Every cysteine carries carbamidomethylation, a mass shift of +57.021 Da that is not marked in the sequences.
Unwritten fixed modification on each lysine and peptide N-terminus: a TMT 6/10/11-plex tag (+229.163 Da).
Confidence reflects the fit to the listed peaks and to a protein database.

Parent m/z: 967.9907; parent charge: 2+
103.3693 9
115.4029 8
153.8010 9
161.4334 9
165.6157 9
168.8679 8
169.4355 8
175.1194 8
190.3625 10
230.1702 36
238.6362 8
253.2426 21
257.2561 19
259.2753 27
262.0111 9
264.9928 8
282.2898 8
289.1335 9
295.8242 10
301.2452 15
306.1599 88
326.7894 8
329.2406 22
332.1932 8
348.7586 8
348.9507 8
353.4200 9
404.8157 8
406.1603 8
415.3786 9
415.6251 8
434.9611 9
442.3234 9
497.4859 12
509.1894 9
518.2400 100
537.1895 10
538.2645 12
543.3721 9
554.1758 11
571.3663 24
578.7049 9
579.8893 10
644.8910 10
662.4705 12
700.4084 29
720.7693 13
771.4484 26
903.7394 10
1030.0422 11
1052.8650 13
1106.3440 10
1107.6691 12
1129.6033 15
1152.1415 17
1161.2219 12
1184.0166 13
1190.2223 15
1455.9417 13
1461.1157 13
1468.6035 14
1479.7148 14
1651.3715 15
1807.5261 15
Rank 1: VIEEAPSTFVDPDMR [99%]
Molecular formula: C82[13C]4H136N19[15N]O28S
Intensity explained: 39%
Neutral mass: 1933.967 Da
Stretches of unproven order: P6-D11, P12-D13
Fragment annotation: y1 (175.1194), whole tag (230.1702), y2-NH3 (289.1335), a1 (301.2452), y2 (306.1599), b1 (329.2406), b2 (442.3234), y4 (518.2400), a3 (543.3721), b3 (571.3663), b4 (700.4084), b5 (771.4484)

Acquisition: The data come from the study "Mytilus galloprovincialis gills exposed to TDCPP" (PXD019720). The sample under study is from Mytilus galloprovincialis. Conditions of this sample: run type: fraction series; material: gills; mixed conditions: control, solvent control (acetone) and TDCPP 10 µg/L at 7 and 28 days; extract: high pH reversed-phase peptide fraction; fraction: fraction 2. The proteins were cleaved with trypsin. For these measurements the instrument was LTQ Orbitrap Elite.